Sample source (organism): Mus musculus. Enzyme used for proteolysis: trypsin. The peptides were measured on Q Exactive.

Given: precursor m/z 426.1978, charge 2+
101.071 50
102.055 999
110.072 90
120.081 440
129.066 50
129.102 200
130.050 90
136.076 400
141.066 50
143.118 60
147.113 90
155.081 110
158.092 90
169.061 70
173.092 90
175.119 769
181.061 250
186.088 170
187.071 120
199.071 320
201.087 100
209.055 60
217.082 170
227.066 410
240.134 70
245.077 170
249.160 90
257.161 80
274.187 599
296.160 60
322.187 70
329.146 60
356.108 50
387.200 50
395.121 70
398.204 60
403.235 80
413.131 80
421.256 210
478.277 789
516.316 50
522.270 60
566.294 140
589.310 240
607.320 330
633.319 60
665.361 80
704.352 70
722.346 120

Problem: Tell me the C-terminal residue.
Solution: Residue: arginine (R).

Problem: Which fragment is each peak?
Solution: 175.12 y1 | 274.19 y2 | 421.26 y3 | 478.28 y4 | 607.32 y5 | 722.35 y6 | 245.08 b2 | 158.09 y1-NH3 | 257.16 y2-NH3 | 589.31 y5-H2O | 227.07 b2-H2O | 356.11 b3-H2O | 413.13 b4-H2O | 102.06 a1 | 217.08 a2 | 169.06 internal-EG-H2O | 187.07 internal-EG | 120.08 Imm-F

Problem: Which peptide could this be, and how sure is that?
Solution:
1. EDEGFVR (prob. 99%)

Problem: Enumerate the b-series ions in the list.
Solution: b2.

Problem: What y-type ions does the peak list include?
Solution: y1, y2, y3, y4, y5 and y6.